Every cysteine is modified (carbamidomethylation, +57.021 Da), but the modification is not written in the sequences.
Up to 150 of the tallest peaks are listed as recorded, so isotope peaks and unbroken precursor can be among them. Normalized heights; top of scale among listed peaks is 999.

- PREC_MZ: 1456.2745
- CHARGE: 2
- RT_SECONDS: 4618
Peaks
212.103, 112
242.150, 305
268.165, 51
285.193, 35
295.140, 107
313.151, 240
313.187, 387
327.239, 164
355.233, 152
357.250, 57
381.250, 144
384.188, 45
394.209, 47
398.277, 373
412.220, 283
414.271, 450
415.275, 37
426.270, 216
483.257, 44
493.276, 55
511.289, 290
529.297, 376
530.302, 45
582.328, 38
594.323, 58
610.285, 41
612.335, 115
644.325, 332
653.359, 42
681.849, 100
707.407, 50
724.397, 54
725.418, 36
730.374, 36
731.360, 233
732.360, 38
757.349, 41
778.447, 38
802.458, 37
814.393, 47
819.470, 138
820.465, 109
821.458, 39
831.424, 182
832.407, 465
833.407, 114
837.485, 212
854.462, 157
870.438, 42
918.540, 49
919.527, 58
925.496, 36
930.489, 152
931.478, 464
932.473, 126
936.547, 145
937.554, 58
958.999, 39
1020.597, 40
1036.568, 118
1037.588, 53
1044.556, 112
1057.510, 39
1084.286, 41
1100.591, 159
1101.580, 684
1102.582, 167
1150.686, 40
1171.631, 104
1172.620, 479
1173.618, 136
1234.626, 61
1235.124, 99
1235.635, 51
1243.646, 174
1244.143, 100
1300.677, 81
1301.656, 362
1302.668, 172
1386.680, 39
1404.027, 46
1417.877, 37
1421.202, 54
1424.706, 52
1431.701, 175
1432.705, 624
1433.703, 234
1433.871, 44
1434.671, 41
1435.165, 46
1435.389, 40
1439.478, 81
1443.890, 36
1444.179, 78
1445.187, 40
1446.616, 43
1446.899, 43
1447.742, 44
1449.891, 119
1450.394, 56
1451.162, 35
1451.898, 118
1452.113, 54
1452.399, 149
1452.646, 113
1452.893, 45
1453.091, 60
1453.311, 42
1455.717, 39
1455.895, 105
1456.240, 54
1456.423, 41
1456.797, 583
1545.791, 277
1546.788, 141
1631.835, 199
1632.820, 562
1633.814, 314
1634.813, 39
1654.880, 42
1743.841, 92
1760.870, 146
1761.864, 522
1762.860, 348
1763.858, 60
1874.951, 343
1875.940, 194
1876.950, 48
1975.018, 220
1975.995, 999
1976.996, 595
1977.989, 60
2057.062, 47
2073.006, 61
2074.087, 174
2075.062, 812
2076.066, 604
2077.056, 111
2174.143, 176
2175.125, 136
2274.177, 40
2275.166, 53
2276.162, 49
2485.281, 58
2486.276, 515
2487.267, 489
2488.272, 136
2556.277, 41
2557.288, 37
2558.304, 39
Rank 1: LAGLAPNTVVTLESLMEAGIVTSN(deam)DGPLK 99%
Modifications: deamidation on N24; Theoretical neutral mass: 2910.5260 Da; Share of listed intensity explained: 74%; Backbone bonds with an ion: 22 of 28; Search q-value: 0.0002; Protein match: Large ribosomal subunit protein uL15 (rplO, P73303); Precursor neutral mass: 2910.534 Da
Peak annotations:
mz,ion
357.250,y3
414.271,y4
529.297,y5
644.325,y6
731.360,y7
832.407,y8
931.478,y9
1044.556,y10
1101.580,y11
1172.620,y12
1301.656,y13
1432.705,y14
1545.791,y15
1632.820,y16
1761.864,y17
1874.951,y18
1975.995,y19
2075.062,y20
2174.143,y21
2486.276,y24
1243.646,y24^2
242.150,b3
355.233,b4
426.270,b5
837.485,b9
936.547,b10
1037.588,b11
1150.686,b12
511.289,y5-H2O
814.393,y8-H2O
1743.841,y17-H2O
2057.062,y20-H2O
1234.626,y24-H2O^2
819.470,b9-H2O
918.540,b10-H2O
919.527,b10-NH3
327.239,a4
398.277,a5
1447.742,parent-NH3^2
212.103,int PN
268.165,int GPL
295.140,int PNT-H2O
313.151,int PNT
313.187,int AGLA
384.188,int APNT
412.220,int PNTV
612.335,int PNTVVT
415.275,y4 isotope
530.302,y5 isotope
732.360,y7 isotope
833.407,y8 isotope
932.473,y9 isotope
937.554,b10 isotope
1102.582,y11 isotope
1173.618,y12 isotope
1235.124,y24-H2O^2 isotope
1235.635,y24-H2O^2 2nd isotope
1244.143,y24^2 isotope
1302.668,y13 isotope
1433.703,y14 isotope
1546.788,y15 isotope
1633.814,y16 isotope
1634.813,y16 2nd isotope
1762.860,y17 isotope
1763.858,y17 2nd isotope
1875.940,y18 isotope
1876.950,y18 2nd isotope
1976.996,y19 isotope
1977.989,y19 2nd isotope
2076.066,y20 isotope
2077.056,y20 2nd isotope
2487.267,y24 isotope
2488.272,y24 2nd isotope

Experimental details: Biological source: Synechocystis sp. PCC 6803 substr. GT-I. The study asks why oscillating transcription under day-night cycles does not translate into oscillating protein levels in cyanobacteria. Synechocystis sp. PCC 6803 was grown in a turbidostat photobioreactor under an artificial sinusoidal day-night light regime and sampled at five diurnal time points in duplicate. The runs are the shotgun proteomics layer of a transcriptome, translatome and proteome comparison. Enzymatic digestion was performed using trypsin. These are HCD spectra acquired on Q Exactive HF.